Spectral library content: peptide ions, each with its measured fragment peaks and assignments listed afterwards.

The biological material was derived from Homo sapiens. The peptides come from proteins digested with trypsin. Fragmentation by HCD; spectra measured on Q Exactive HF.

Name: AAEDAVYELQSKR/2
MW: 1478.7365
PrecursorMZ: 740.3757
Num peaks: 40
102.055 14 immonium E
110.071 15
115.087 16 a2
120.081 10
129.102 21
130.086 9
136.076 12 immonium Y
143.081 36 b2
147.113 15
159.113 10
171.076 9
175.119 35 y1
187.107 10
212.102 13
232.140 9
245.076 8 ED internal
316.113 19 AED internal
320.676 8
369.140 10 b4-18
387.150 20 b4
430.192 12 a5
458.188 23 b5
518.304 13 y4
520.244 9
557.257 8 b6
631.387 19 y5
633.811 14
639.343 10
668.788 12
669.837 8
686.794 12
722.790 12
734.376 8
760.429 29 y6
835.423 12
923.493 100 y7
1022.558 39 y8
1051.584 9
1093.591 17 y9
1208.627 21 y10
Estimated confidence: secure

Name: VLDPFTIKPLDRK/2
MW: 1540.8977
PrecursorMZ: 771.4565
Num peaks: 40
101.071 7
110.071 6
120.081 10 immonium F
129.102 20 y1-18
136.076 9
147.112 9 y1
171.076 7
175.119 15
185.128 7
185.165 20 a2
200.103 22
213.159 10 b2
217.133 7 PF-28 internal
245.128 8 PF internal
256.165 6
271.139 27
284.160 6
303.213 11 y2
328.164 8 PFT-18 internal
328.186 10 b3
346.176 14 PFT internal
485.805 9 y8^2+
543.819 22
598.861 13 y10-18^2+
607.865 100 y10^2+
628.376 47 y5
665.379 17 y11^2+
707.407 8
756.472 21 y6
846.429 13
869.557 16 y7
970.601 18 y8
975.474 27
1071.541 9
1088.554 25
1159.592 29
1214.722 22 y10
1272.677 10
1329.742 8 y11
1343.714 11
Estimated confidence: secure

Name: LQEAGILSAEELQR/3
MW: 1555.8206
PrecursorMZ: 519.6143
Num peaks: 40
102.055 31 immonium E
120.081 54
129.102 36
133.086 40
136.076 31
143.118 28
147.113 23
159.076 18
167.055 22
173.128 51
175.096 29
175.119 52 y1
177.112 19
183.149 19
201.123 15
242.150 24 b2
299.061 100
322.107 20
344.976 15
359.028 16
371.192 20 b3
390.208 17
415.037 23
416.260 21 y3
440.796 29
454.231 15
466.890 19
482.223 18 b5-17
484.898 36
491.257 37
545.306 41 y4
604.341 33
612.334 16 b6
670.449 15
674.348 48 y5
694.377 17
745.383 32 y6
783.532 17
832.419 52 y7
964.510 18
Estimated confidence: secure

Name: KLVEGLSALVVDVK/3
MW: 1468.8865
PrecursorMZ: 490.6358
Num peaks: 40
102.055 18 immonium E
103.039 29
120.081 58
129.102 66 y1-18
130.086 19 y1-17
133.086 34
143.118 16
147.113 55 y1
173.128 29
175.119 34
185.164 33 LV-28 internal
195.185 19
197.129 18
213.160 23 LV internal
223.181 15
229.117 16 VE internal
246.181 100 y2
257.710 20
272.160 18 LSA internal
302.467 16
314.169 39 VVD internal
361.206 18 y3
382.895 15
426.245 21
448.258 15
460.275 58 y4
477.343 15
527.318 37 b5
559.344 88 y5
603.580 15
640.401 37 b6
649.292 22
672.428 41 y6
709.424 18 b7-18
727.437 16 b7
780.456 24 b8-18
798.470 58 b8
1006.284 16
1224.838 21
1224.979 21
Estimated confidence: secure